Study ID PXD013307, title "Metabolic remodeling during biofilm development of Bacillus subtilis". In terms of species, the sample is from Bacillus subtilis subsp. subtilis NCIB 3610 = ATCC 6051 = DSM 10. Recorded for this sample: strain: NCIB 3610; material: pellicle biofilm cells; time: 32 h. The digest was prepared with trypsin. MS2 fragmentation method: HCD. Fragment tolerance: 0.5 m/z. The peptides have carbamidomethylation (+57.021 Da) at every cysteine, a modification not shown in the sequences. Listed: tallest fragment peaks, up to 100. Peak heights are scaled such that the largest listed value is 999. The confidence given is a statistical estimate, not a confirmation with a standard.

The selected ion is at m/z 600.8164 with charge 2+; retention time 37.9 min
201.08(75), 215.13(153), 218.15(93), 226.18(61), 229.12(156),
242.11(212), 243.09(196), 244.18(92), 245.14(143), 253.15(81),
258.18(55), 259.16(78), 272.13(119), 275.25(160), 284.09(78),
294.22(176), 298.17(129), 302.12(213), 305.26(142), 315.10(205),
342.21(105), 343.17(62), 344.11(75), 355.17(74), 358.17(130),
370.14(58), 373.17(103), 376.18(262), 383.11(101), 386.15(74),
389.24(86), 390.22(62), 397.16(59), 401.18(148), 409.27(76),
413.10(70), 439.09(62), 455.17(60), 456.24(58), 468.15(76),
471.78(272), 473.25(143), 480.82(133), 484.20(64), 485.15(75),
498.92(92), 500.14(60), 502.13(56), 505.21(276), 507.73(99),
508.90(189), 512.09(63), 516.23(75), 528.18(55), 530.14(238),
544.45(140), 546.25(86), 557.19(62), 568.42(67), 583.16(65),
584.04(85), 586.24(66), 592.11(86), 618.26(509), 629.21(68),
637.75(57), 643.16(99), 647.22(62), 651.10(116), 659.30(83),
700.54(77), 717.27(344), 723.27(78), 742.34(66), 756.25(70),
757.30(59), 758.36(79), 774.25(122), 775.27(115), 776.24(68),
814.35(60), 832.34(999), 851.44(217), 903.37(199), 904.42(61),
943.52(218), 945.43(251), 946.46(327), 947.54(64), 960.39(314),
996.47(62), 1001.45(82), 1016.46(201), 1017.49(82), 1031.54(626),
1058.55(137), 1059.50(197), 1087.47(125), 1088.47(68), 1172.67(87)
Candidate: IALEDLHDFK
Match probability: 0.90
Modified residues: none
Monoisotopic mass: 1199.6186 Da
Share of listed intensity explained: 14%
Backbone bonds with an ion: 7 of 9
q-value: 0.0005
Source protein: FMN reductase [NAD(P)H] (nfrA2, P94424)
Location: 88-97
Order taken from the database: H7-D8, F9-K10
Identified fragments: 294.22 = y2 +FK, 546.25 = y4 +HD, 659.30 = y5 +L, 774.25 = y6 +D, 903.37 = y7 +E, 1016.46 = y8 +L, 508.90 = y8^2+, 1087.47 = y9 +A, 544.45 = y9^2+, 298.17 = b3 +IAL, 528.18 = y4-H2O, 756.25 = y6-H2O, 592.11 = parent-H2O^2+, 904.42 = y7 M+1, 1017.49 = y8 M+1, 1088.47 = y9 M+1